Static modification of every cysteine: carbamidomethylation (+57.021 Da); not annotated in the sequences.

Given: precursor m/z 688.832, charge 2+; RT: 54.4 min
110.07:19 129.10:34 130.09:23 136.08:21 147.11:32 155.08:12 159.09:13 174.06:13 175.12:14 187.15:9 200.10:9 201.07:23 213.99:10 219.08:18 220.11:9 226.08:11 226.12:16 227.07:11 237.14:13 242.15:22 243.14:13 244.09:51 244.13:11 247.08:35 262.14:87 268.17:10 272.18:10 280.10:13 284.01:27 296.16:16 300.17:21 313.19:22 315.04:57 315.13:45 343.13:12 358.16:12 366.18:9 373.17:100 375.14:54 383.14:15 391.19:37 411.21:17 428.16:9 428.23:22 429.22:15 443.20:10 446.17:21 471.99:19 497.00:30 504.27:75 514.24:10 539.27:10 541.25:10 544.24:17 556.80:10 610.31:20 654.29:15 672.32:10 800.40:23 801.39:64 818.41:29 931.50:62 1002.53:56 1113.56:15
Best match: MDQALQWLEDK
Certainty: 99%
Close rivals: none found
Monoisotopic mass: 1375.6442 Da; Explained intensity: 67%; Bond coverage: 8 of 10; Order not fixed by the main ion series: M1-D2, Q6-W7
Identified fragments:
ion	m/z
y1	147.11
y2	262.14
y3	391.19
y4	504.27
y6	818.41
y7	931.50
y8	1002.53
b2	247.08
b3	375.14
b4	446.17
y1-H2O	129.10
y1-NH3	130.09
y2-H2O	244.13
y3-H2O	373.17
y6-H2O	800.40
y6-NH3	801.39
y9-NH3	1113.56
y9-H2O(2+)	556.80
b4-H2O	428.16
b5-H2O	541.25
a2	219.08
int QA	200.10
int LQ	242.15
int LE	243.14
int DQ	244.09
int WL-CO	272.18
int WL	300.17
int QAL	313.19
int DQA	315.13
int LED	358.16
int WLED	544.24
imm(W)	159.09

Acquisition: The specimen is from Homo sapiens. Fragmented by HCD.